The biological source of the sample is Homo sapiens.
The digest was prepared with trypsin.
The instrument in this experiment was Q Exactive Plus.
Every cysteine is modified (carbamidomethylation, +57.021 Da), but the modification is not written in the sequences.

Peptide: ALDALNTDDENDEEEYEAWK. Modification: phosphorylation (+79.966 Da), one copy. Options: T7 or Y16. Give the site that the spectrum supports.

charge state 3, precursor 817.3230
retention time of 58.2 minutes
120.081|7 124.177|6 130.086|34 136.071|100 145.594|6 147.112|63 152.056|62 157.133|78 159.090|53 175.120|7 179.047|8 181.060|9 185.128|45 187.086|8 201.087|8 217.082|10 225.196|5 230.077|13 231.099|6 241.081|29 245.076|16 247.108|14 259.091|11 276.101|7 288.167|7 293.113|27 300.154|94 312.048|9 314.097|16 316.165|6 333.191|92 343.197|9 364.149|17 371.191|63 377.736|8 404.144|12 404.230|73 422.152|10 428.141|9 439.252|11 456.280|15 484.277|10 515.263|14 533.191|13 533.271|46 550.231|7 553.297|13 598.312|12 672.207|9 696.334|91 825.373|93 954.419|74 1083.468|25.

ALDALNT[Phospho]DDENDEEEYEAWK, modified at T7. The ions y5 at 696.334, y6 at 825.373 and y7 at 954.419 fit T7 and not Y16.

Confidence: 99%
Interpreted peaks: 130.086 y1-17, 147.112 y1, 157.133 a2, 159.090 imm. W, 185.128 b2, 201.087 internal EA, 217.082 internal DE-28, 230.077 internal ND, 231.099 internal EE-28, 241.081 internal EE-18, 245.076 internal DE, 259.091 internal EE, 293.113 internal EY, 300.154 b3, 316.165 y2-17, 333.191 y2, 343.197 a4, 364.149 internal YEA, 371.191 b4, 404.144 internal EEY-18, 404.230 y3, 422.152 internal EEY, 456.280 a5, 484.277 b5, 515.263 y4-18, 533.271 y4, 550.231 internal YEAW, 598.312 b6, 696.334 y5, 825.373 y6, 954.419 y7, 1083.468 y8